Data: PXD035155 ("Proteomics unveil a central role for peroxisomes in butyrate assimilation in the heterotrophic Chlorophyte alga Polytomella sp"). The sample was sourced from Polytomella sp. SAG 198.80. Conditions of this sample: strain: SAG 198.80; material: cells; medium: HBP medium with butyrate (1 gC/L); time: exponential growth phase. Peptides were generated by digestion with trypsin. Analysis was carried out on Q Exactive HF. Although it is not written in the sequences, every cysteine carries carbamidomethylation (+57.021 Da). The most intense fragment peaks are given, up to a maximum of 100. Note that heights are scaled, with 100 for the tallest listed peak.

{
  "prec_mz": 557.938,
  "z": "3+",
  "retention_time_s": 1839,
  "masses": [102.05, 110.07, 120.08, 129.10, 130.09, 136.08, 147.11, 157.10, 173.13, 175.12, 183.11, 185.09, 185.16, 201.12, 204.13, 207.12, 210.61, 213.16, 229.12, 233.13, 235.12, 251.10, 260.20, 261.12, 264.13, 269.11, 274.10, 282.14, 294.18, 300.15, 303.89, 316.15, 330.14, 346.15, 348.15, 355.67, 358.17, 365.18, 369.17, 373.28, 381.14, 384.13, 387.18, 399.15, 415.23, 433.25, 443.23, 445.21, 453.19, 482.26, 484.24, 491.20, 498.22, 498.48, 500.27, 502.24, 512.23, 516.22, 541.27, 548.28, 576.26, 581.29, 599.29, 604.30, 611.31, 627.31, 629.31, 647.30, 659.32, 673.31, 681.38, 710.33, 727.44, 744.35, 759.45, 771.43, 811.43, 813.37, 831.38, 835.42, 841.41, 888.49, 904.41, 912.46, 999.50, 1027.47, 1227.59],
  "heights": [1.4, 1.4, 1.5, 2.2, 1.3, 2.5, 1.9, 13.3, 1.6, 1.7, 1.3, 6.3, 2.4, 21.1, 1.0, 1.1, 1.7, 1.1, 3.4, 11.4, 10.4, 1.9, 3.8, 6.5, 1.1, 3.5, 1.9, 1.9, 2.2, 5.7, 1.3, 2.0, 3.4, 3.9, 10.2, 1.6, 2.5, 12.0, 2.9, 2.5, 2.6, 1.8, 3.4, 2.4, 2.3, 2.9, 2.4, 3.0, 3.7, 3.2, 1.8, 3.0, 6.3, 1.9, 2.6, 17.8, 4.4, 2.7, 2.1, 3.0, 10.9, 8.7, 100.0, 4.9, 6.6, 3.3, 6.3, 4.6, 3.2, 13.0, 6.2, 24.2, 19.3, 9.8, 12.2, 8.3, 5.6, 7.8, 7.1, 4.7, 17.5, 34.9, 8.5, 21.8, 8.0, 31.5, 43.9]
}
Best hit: SPPYSLDALEPHMSK
P(correct): 0.99
Intensity explained: 69%
Order not fixed by the main ion series: S1-P2, S5-L6, L9-E10, M13-S14
Fragment ions: 102.05 = immonium E | 110.07 = immonium H | 129.10 = y1-H2O | 130.09 = y1-NH3 | 136.08 = immonium Y | 147.11 = y1 | 157.10 = a2 | 173.13 = SL-CO internal | 183.11 = SL-H2O internal | 185.09 = b2 | 201.12 = SL internal | 207.12 = PH-CO internal | 229.12 = LD internal | 233.13 = PY-CO internal | 235.12 = PH internal | 251.10 = YS internal | 261.12 = PY internal | 264.13 = b3-H2O | 269.11 = HM internal | 282.14 = b3 | 300.15 = y5++ | 316.15 = SLD internal | 348.15 = y3-NH3 | 355.67 = y6-H2O++ | 358.17 = PPY internal | 365.18 = y3 | 387.18 = SLDA internal | 445.21 = b4 | 453.19 = PHMS internal | 484.24 = y4-H2O | 502.24 = y4 | 576.26 = PYSLD internal | 581.29 = y5-H2O | 599.29 = y5 | 627.31 = b6-H2O | 647.30 = PYSLDA internal | 673.31 = PPYSLD internal | 710.33 = y6-H2O | 744.35 = y13++ | 813.37 = b8-H2O | 831.38 = b8 | 841.41 = y7 | 912.46 = y8 | 1027.47 = y9 | 1227.59 = y11